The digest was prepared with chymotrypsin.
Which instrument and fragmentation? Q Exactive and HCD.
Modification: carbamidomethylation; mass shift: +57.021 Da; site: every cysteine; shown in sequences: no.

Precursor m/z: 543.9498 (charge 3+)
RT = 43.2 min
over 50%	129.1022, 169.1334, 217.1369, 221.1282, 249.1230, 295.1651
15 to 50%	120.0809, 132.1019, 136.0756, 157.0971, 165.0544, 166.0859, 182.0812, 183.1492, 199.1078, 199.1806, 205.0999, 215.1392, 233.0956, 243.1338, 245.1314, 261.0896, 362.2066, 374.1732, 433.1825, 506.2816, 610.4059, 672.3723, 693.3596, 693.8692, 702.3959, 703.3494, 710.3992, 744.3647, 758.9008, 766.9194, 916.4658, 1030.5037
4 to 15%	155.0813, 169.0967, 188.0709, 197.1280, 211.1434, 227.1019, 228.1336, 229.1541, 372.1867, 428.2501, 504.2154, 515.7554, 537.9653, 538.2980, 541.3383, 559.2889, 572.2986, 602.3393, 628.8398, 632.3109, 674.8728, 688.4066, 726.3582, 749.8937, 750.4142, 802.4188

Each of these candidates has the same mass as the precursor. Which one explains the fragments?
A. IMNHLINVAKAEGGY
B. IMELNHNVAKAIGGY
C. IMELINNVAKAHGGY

It is C, IMELINNVAKAHGGY.

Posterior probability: 0.99
Annotation: 182.0812: y1, 433.1825: y4, 504.2154: y5, 632.3109: y6, 703.3494: y7, 802.4188: y8, 916.4658: y9, 1030.5037: y10, 515.7554: y10 2+, 572.2986: y11 2+, 628.8398: y12 2+, 693.3596: y13 2+, 245.1314: b2, 374.1732: b3, 217.1369: a2, 136.0756: imm Y